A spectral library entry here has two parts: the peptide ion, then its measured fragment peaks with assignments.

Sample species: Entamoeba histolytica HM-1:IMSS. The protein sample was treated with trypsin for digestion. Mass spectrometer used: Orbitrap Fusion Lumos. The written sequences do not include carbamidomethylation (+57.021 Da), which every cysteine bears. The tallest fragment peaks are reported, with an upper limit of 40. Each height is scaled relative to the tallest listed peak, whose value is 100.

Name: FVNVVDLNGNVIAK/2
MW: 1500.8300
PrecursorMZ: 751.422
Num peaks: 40
157.134 14
169.097 8
173.092 11
173.128 9
175.119 18
186.124 48 internal VN-CO
200.139 10 y2-H2O
201.123 9 y2-NH3
214.119 37 internal VN
215.139 10
218.150 14 y2
219.149 84 a2
244.093 9
244.213 100
247.144 57 b2
260.197 9
300.203 38
304.166 8
313.187 16 internal VNV
331.234 15 y3
361.187 84 b3
432.261 23 a4
460.256 22 b4
513.351 39
596.266 9
601.367 13 y6
613.289 15
641.336 55
643.864 19
652.379 11
715.411 19 y7
731.396 9
743.435 11
828.494 19 y8
895.391 8
943.520 53 y9
991.522 37
1042.588 68 y10
1141.659 13 y11
1255.703 18 y12
ID confidence: high

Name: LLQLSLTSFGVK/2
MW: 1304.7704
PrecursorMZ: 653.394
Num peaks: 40
136.076 11
147.113 19 y1
159.092 6
173.128 10 internal LS-CO
175.119 6
196.144 5
197.129 14 internal LT-H2O
199.181 87 a2
201.123 18 internal LS
207.113 6
214.155 18 internal LQ-CO
215.139 7 internal LT
225.124 8
227.176 36 b2
242.150 36 internal LQ
244.214 15
246.181 5 y2
300.203 7
303.202 21 y3
312.156 9
355.071 7
355.234 41 b3
357.068 6
359.028 11
361.026 13
397.245 7
450.272 15 y4
522.298 5
526.288 5
531.303 44 y10-H2O^2+
537.303 21 y5
575.283 7
576.293 7
638.350 48 y6
751.435 29 y7
838.466 100 y8
951.550 73 y9
1061.598 9 y10-H2O
1062.585 26 y10-NH3
1079.608 41 y10
ID confidence: high

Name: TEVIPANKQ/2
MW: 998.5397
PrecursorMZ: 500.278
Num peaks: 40
110.071 6
129.102 15
130.086 3
136.076 5
140.070 4
147.076 3 y1
147.113 6
168.066 3
169.097 5 internal PA
173.092 7
175.119 3
185.092 4
185.165 9
201.087 4
201.123 4
203.103 34 a2
221.145 3
226.119 6
231.098 100 b2
243.145 13 internal NK
244.165 3
244.213 13
275.171 9 y2
279.156 8 y5^2+
283.140 13 internal PAN
300.203 12
330.166 43 b3
385.715 4
389.215 8 y3
394.208 5
397.291 4
411.235 22 internal PANK
460.249 4 y4
522.267 3
524.320 3
540.276 8 y5-NH3
557.304 73 y5
633.362 3
670.388 14 y6
769.461 5 y7
ID confidence: high

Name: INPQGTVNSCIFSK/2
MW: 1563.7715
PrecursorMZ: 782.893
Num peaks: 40
173.092 12
175.119 12
183.113 10
198.124 19 internal PQ-CO
200.139 8 a2
204.080 7
211.108 9 b2-NH3
216.134 6 y2-H2O
226.119 62 internal PQ
228.134 25 b2
232.075 5
234.145 28 y2
244.166 8
244.213 31
283.140 14 internal PQG
300.203 14
340.162 6 internal NPQ
366.178 10
381.214 30 y3
384.188 8 internal PQGT
494.298 7 y4
611.798 16 y11-H2O^2+
651.811 12
654.329 9 y5
660.325 13 y12-H2O^2+
660.819 25 y12-NH3^2+
669.329 99 y12^2+
718.329 7
741.362 17 y6
844.360 6
855.403 35 y7
954.472 25 y8
957.447 8
1020.511 6
1055.518 17 y9
1094.530 9 y10-H2O
1112.540 100 y10
1223.574 15 y11-NH3
1240.599 14 y11
1337.649 37 y12
ID confidence: high